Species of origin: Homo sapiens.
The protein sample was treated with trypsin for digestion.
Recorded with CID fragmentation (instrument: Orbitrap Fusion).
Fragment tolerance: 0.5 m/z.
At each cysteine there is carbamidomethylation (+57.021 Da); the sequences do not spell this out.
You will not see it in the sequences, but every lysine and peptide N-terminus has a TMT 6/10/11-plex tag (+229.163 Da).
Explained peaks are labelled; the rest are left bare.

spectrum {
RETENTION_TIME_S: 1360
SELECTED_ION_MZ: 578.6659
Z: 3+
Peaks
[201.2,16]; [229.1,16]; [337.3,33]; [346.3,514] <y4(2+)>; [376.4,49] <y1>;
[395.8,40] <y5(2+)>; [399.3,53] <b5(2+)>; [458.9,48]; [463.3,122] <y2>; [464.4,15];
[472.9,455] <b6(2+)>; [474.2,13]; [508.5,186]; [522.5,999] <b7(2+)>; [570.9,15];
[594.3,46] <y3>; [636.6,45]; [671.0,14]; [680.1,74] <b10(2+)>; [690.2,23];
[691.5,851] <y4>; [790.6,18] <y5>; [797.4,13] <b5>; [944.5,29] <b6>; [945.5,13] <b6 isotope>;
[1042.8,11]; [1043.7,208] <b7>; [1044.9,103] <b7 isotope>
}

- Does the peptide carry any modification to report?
  Negative.

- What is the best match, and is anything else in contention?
  PHVAYFVPMSK
Probability: 0.99

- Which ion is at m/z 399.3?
  Ion: b5(2+). m/z: 399.3. Corresponds to the first 5 residues (PHVAY), charge 2+.

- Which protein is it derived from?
  Tyrosine--tRNA ligase, cytoplasmic (YARS1, P54577), residues 48 to 58.